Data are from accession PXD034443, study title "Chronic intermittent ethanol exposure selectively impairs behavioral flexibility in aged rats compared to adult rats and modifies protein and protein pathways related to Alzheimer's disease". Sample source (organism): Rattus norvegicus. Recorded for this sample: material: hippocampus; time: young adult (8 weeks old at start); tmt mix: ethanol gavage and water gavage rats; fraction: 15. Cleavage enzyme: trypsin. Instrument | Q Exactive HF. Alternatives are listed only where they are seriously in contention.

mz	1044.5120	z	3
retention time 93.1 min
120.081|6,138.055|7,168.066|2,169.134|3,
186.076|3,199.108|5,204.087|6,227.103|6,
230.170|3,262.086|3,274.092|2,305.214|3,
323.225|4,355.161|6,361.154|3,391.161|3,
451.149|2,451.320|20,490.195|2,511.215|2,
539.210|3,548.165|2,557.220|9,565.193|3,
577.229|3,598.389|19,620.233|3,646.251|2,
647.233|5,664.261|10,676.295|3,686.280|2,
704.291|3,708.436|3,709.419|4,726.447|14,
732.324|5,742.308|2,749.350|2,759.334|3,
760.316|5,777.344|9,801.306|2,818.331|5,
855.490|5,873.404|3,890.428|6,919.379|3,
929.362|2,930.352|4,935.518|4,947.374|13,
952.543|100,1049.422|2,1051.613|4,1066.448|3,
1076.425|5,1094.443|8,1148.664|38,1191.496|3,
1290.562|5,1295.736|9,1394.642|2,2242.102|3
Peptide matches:
* SSEM(+15.99)NVLIPTEGGDFNEFPVPEQFK(+304.21) | 99%
Chemical formula: C134[13C]7H212N30[15N]2O46S | Error: +0.4 ppm | Explained intensity: 74% | Cleavages seen: 13 of 24 | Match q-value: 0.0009 | Source protein: Adenylyl cyclase-associated protein 1 (Cap1, Q08163) | Organism: Rattus norvegicus | Neutral mass: 3130.514 Da | Stretches of unproven order: S1-M4, P9-E17
Interpreted peaks:
  451.320 y_1
  598.389 y_2
  726.447 y_3
  855.490 y_4
  952.543 y_5
  1051.613 y_6
  1148.664 y_7
  1295.736 y_8
  2242.102 y_17
  451.149 b_4
  565.193 b_5
  664.261 b_6
  777.344 b_7
  890.428 b_8
  708.436 y_3-H2O
  709.419 y_3-NH3
  935.518 y_5-NH3
  548.165 b_5-NH3
  646.251 b_6-H2O
  647.233 b_6-NH3
  759.334 b_7-H2O
  760.316 b_7-NH3
  873.404 b_8-NH3
  749.350 a_7
  199.108 internal PT
  227.103 internal PE
  262.086 internal M(+15.99)N
  355.161 internal PEQ
  361.154 internal M(+15.99)NV
  391.161 internal FNE
  490.195 internal EM(+15.99)NV
  557.220 internal PTEGGD
  120.081 imm. F
  305.214 whole tag